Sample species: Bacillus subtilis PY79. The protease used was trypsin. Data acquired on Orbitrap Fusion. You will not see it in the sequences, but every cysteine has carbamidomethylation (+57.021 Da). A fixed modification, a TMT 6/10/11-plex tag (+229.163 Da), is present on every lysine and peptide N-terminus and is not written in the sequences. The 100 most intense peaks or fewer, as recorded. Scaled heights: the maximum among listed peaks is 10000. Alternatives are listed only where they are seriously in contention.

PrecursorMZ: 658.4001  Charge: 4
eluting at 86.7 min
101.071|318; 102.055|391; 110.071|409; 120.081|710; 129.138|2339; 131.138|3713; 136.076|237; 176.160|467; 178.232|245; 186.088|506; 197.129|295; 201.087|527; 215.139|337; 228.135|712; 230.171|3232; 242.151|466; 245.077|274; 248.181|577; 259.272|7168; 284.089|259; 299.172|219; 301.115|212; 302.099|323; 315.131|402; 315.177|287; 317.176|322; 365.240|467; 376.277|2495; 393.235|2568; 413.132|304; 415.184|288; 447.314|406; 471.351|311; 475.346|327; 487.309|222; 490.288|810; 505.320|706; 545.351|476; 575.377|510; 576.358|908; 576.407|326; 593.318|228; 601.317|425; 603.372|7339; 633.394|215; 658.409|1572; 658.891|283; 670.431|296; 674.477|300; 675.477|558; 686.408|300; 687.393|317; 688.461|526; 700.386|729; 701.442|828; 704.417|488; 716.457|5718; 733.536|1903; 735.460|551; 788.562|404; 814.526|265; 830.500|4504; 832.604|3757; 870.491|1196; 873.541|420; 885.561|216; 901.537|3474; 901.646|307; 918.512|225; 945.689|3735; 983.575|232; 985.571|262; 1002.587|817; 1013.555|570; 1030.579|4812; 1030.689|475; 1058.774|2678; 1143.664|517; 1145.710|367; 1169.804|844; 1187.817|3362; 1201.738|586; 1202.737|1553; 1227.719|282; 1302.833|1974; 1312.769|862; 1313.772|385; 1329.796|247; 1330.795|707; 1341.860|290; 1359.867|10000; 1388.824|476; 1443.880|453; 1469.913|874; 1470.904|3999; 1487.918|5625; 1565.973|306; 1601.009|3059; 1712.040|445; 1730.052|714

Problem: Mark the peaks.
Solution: y1 = 376.277; y2 = 733.536; y3 = 832.604; y4 = 945.689; y5 = 1058.774; y6 = 1187.817; y7 = 1302.833; y8 = 1359.867; y9 = 1487.918; y10 = 1601.009; y11 = 1730.052; b1 = 393.235; b2 = 490.288; b3 = 603.372; b4 = 716.457; b5 = 830.500; b6 = 901.537; b7 = 1030.579; b8 = 1143.664; y6-H2O = 1169.804; y8-H2O = 1341.860; y9-H2O = 1469.913; y9-NH3 = 1470.904; y9-H2O^2 = 735.460; y11-H2O = 1712.040; b7-NH3 = 1013.555; a1 = 365.240; a3 = 575.377; a4 = 688.461; a6 = 873.541; a7 = 1002.587; internal NA = 186.088; internal AE = 201.087; internal LN = 228.135; internal IQ = 242.151; internal DE = 245.077; internal GDE-H2O = 284.089; internal LNA = 299.172; internal QGD = 301.115; internal GDE = 302.099; internal NAE = 315.131; internal GDEL = 415.184; Imm-Q = 101.071; Imm-E = 102.055; Imm-Y = 136.076; whole tag = 230.171; tag reporter = 129.138; tag reporter = 131.138

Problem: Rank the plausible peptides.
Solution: YPLLNAEIQGDELIVKK 99%

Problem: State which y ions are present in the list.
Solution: y1, y2, y3, y4, y5, y6, y7, y8, y9, y10 and y11.

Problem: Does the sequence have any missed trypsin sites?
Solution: n = 1; after K16.